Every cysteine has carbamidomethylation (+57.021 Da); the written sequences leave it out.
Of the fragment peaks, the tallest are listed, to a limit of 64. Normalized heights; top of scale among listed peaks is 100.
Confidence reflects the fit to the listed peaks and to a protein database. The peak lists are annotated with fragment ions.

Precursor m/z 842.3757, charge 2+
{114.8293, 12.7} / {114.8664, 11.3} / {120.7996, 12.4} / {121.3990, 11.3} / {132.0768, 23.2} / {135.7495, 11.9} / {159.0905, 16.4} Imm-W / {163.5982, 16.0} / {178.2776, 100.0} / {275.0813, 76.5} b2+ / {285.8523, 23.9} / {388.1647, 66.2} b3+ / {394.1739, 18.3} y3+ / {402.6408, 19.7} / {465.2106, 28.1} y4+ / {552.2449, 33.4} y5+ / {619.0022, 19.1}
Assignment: NCLVQTTEWSACSK (90%)
Modifications: only the fixed ones
Precursor mass error: -1.4 ppm
Bond coverage: 5 of 13
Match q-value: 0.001
Organism: Homo sapiens
Peptide ends: one end was not made by the enzyme

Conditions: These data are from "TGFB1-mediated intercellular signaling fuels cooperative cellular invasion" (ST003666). Sample origin: Homo sapiens. The study asks how leader and follower cell subpopulations, isolated from a collectively invading cancer cell population by image-guided selection (SaGA), communicate during cooperative invasion. Conditioned media from the two subpopulations were compared by label-free proteomics to define differences in their secreted proteins. Recorded for this sample: material: conditioned medium; strain: follower subpopulation. The proteins had been digested by trypsin. Instrument used: Thermo Orbitrap Fusion Lumos Tribrid. Fragmentation used: HCD.